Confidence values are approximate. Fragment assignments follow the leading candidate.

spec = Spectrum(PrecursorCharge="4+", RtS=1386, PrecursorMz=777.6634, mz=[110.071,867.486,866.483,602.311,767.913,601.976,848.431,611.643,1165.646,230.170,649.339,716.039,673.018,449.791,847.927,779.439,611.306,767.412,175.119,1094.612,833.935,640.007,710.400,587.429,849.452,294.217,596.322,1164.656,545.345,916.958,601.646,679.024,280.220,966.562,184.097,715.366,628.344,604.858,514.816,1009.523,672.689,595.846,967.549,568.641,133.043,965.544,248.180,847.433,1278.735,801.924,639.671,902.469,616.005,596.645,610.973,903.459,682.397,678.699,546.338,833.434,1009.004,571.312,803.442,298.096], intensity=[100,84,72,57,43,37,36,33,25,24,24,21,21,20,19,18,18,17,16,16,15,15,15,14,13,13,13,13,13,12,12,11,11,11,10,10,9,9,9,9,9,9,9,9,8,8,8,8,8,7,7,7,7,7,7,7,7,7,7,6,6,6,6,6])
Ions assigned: y1 175.119; y5 545.345; y6 682.397; y8 866.483; y9 965.544; y11 1164.656; b1 587.429; b1(2+) 294.217; b4(2+) 449.791; b6(2+) 595.846; b8(2+) 767.412; b9(2+) 847.433; b10(3+) 610.973; y8-NH3 849.452; Imm-H 110.071; Imm-C(cam) 133.043; cleaved tag 230.170
Best hit: (tmt)-K(tmt)PVDEYK(succ)DC(cam)HLAQVPSHTVVAR
P(correct): 0.85
Precursor neutral mass: 3106.624 Da
Residues whose order the peaks leave open: P2-D4, E5-Y6, K7-D8, A12-Q13, P15-S16, T18-A21

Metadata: In terms of species, the sample is from Homo sapiens. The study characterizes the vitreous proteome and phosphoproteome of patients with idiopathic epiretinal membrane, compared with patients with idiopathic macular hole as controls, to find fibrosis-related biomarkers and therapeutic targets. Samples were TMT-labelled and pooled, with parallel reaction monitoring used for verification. The sample: material: vitreous humor. Peptides were produced with trypsin as the protease. The peptide ions were fragmented by HCD; the mass spectrometer was Orbitrap Exploris 480.